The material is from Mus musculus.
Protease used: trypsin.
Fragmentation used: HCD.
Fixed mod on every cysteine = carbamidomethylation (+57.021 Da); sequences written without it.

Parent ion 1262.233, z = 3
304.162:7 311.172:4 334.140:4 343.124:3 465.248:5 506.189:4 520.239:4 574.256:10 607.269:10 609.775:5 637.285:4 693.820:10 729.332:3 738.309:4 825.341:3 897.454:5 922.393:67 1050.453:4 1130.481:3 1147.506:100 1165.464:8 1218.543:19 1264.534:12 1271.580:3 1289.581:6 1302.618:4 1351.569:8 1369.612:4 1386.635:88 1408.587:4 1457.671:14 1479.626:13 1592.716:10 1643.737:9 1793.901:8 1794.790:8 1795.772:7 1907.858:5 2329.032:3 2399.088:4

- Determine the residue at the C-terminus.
  Arginine (R)

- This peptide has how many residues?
  It has 36 residues.

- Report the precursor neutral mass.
  A neutral mass of 3783.677 Da follows from (m/z − 1.00728) × 3.

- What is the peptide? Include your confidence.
  1. DASSYLMMEHVSGALSDLSFGEAPAAPQPSMSSEER: 0.99

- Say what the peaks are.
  {"304.162": "y2+", "520.239": "y4+", "607.269": "y5+", "738.309": "y6+", "825.341": "y7+", "922.393": "y8+", "1050.453": "y9+", "1147.506": "y10+", "574.256": "y10++", "1218.543": "y11+", "609.775": "y11++", "1289.581": "y12+", "1386.635": "y13+", "693.820": "y13++", "1457.671": "y14+", "729.332": "y14++", "1643.737": "y16+", "637.285": "b6+", "1165.464": "b10+", "1264.534": "b11+", "1351.569": "b12+", "1408.587": "b13+", "1479.626": "b14+", "1592.716": "b15+", "1907.858": "b18+", "1130.481": "y10-NH3+", "1271.580": "y12-H2O+", "1369.612": "y13-NH3+", "343.124": "b4-H2O+", "506.189": "b5-H2O+", "311.172": "internal APAA", "334.140": "internal FGE", "465.248": "internal PAAPQ"}

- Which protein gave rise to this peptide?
  Glycogenin-1 (Gyg1, Q9R062), residues 269 to 304.

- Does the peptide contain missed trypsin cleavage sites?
  None.

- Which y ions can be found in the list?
  y2, y4, y5, y6, y7, y8, y9, y10, y11, y12, y13, y14 and y16.